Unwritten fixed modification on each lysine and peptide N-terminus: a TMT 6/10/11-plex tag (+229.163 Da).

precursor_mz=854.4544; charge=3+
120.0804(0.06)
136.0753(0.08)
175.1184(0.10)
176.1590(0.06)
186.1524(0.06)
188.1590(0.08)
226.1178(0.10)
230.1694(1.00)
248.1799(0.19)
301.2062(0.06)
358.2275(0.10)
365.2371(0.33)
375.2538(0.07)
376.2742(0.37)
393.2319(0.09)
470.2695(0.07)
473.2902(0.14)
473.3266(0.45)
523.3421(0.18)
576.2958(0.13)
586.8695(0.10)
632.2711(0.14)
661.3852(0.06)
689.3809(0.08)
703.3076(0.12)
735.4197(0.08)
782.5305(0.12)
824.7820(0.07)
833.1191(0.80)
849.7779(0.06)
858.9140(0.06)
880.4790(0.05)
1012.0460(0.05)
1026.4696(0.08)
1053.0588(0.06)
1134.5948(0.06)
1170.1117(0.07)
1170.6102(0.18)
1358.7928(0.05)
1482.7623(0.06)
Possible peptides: {"YM(ox)GYSNEIGESFRPLVPK": "good, 90%"}
Molecular formula: C111[13C]8H183N25[15N]2O33S
Calculated monoisotopic mass: 2560.3401 Da
Error: +0.5 ppm
Backbone bonds with an ion: 6 of 17
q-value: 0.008
Measured neutral mass: 2560.341 Da
Order taken from the database: M2-I8, G9-E10, S11-R13, P14-V16
Ion assignments: 376.2742 y(1)+; 473.3266 y(2)+; 782.5305 y(5)+; 586.8695 y(8)++; 1358.7928 y(10)+; 393.2319 b(1)+; 1026.4696 b(7)-CH4SO+; 365.2371 a(1)+; 833.1191 p-CH4SO+++; 120.0804 F immonium; 136.0753 Y immonium; 230.1694 intact tag

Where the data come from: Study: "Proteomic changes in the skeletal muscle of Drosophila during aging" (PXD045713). Sample organism: Drosophila melanogaster. The sample: run type: fraction series; strain: w1118; material: thorax (skeletal muscle), male; mixed conditions: age 1 week and 8 weeks; fraction: 4. The digest was prepared with trypsin. Recorded with HCD fragmentation (instrument: Orbitrap Fusion).